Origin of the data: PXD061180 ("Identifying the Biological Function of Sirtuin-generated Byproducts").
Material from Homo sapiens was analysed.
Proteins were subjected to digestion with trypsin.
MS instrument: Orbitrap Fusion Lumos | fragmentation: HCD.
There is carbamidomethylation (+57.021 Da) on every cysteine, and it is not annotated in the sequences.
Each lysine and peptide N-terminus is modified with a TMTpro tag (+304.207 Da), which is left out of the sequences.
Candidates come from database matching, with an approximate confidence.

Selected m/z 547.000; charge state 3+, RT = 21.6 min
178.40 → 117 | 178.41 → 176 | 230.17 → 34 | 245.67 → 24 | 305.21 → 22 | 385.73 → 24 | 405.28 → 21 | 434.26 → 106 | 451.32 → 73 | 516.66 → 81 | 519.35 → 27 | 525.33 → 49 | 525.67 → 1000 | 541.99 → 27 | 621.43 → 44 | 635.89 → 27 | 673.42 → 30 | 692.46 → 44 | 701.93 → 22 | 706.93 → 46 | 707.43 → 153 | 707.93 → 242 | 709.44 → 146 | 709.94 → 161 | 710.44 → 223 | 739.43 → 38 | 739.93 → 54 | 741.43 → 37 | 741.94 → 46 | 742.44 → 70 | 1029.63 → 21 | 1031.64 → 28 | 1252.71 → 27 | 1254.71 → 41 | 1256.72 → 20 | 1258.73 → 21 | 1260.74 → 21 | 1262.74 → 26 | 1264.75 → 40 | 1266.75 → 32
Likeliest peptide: M[Oxidation]RPEIAGLK [0.75]
Peak annotations: 305.21 is tag ion, 451.32 is y1, 525.67 is parent-64^3+, 621.43 is y3, 692.46 is y4, 1031.64 is y7